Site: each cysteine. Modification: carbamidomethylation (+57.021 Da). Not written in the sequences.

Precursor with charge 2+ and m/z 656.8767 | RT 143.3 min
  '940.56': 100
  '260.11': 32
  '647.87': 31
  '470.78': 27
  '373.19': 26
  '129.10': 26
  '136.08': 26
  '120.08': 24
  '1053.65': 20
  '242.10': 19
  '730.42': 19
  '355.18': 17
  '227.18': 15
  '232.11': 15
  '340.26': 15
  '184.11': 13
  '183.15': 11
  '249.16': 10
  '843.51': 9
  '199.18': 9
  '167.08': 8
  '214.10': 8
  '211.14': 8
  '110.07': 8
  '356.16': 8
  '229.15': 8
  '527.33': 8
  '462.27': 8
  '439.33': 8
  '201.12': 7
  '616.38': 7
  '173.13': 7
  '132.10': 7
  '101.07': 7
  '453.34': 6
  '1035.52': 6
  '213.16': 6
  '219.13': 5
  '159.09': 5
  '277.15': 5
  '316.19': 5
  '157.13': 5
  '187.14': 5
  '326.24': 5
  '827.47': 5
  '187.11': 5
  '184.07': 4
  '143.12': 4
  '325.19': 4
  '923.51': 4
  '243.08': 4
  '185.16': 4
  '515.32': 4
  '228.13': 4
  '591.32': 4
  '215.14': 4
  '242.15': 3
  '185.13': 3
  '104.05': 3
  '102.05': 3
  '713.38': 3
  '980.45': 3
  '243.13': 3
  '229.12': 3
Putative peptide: QMLPLNTNIRL
Est. probability: 0.99
Alternatives: none
Mods: none | Formula: C57H101N17O16S | Monoisotopic mass: 1311.7333 Da | Precursor mass error: +4.2 ppm | Intensity explained: 57% | Backbone bonds with an ion: 7 of 10 | Protein match: Exportin-1 (XPO1, O14980) | Protein's organism: Homo sapiens | Order not fixed by the main ion series: Q1-M2, N8-R10
Fragment assignments: {"940.56": "y8", "260.11": "b2", "647.87": "precursor-H2O++", "470.78": "y8++", "373.19": "b3", "1053.65": "y9", "242.10": "b2-H2O", "730.42": "y6", "355.18": "b3-H2O", "232.11": "a2", "183.15": "internal-LP-CO", "843.51": "y7", "211.14": "internal-LP", "356.16": "b3-NH3", "527.33": "y9++", "462.27": "y8-NH3++", "616.38": "y5", "132.10": "y1", "101.07": "a1", "325.19": "internal-PLN", "243.08": "b2-NH3", "515.32": "y4", "228.13": "internal-LN", "104.05": "imm M"}

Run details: Sample: Homo sapiens. Sample conditions: material: glioblastoma cell line cells. Method used for fragmentation: HCD.